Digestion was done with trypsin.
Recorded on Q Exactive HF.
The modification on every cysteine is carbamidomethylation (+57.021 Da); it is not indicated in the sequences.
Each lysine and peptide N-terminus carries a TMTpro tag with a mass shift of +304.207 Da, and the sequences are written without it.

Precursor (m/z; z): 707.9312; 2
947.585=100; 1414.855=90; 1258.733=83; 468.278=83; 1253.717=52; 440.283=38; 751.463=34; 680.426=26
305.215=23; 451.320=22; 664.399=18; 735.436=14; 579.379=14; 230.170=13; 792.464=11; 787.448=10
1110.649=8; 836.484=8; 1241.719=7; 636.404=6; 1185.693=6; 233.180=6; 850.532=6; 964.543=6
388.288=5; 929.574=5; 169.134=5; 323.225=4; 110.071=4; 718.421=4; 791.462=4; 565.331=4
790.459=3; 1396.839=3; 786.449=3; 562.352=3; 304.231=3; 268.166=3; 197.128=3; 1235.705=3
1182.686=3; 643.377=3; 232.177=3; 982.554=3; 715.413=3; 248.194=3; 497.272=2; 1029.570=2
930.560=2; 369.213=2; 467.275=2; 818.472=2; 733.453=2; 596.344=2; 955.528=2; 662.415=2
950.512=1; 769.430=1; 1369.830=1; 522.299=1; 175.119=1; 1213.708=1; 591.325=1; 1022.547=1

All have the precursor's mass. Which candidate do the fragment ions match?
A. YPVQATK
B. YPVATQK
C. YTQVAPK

Answer: B (YPVATQK). Matched b and y ions stand at 9 for A, 12 for B and 4 for C.

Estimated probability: 0.99
Peak identities: 947.59 [y6], 1414.86 [prec], 468.28 [b1], 440.28 [a1], 751.46 [y4], 680.43 [y3], 305.22 [intact tag], 451.32 [y1], 664.40 [b3], 735.44 [b4], 579.38 [y2], 836.48 [b5], 636.40 [a3], 850.53 [y5], 964.54 [b6], 929.57 [y6-H2O], 169.13 [internal PV-CO], 565.33 [b2], 562.35 [y2-NH3], 268.17 [internal PVA], 197.13 [internal PV], 497.27 [internal PVATQ], 930.56 [y6-NH3], 369.21 [internal PVAT], 818.47 [b5-H2O], 733.45 [y4-H2O], 662.42 [y3-H2O]